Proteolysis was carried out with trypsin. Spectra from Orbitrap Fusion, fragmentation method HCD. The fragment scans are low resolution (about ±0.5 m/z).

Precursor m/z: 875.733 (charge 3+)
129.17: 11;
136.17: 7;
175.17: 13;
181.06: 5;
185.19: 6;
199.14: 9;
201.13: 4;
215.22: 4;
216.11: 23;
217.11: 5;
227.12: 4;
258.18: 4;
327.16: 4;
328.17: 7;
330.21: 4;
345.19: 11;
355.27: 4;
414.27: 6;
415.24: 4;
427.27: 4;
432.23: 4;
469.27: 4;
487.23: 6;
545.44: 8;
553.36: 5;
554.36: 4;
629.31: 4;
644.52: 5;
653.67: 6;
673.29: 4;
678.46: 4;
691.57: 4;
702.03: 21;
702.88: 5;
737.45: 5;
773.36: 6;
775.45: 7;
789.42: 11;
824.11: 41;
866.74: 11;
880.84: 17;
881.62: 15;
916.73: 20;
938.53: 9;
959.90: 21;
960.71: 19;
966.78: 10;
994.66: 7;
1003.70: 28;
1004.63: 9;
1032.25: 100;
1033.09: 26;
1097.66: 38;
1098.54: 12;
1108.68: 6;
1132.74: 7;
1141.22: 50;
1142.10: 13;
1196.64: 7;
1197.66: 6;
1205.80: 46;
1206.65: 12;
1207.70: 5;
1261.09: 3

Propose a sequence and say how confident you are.
SQESMGSSANPFPSLPCRNPFTDR
ID confidence: 99%
Competing matches: none

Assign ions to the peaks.
175.17: y1 +R | 553.36: y9^2 | 702.03: y12^2 +PSL | 775.45: y13^2 +F | 824.11: y14^2 +P | 880.84: y15^2 +N | 916.73: y16^2 +A | 959.90: y17^2 +S | 1003.70: y18^2 +S | 1032.25: y19^2 +G | 1097.66: y20^2 +M | 1141.22: y21^2 +S | 1205.80: y22^2 +E | 216.11: b2 +SQ | 345.19: b3 +E | 432.23: b4 +S | 199.14: b2-NH3 | 327.16: b3-H2O | 328.17: b3-NH3 | 414.27: b4-H2O

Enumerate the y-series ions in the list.
y1, y9, y12, y13, y14, y15, y16, y17, y18, y19, y20, y21 and y22.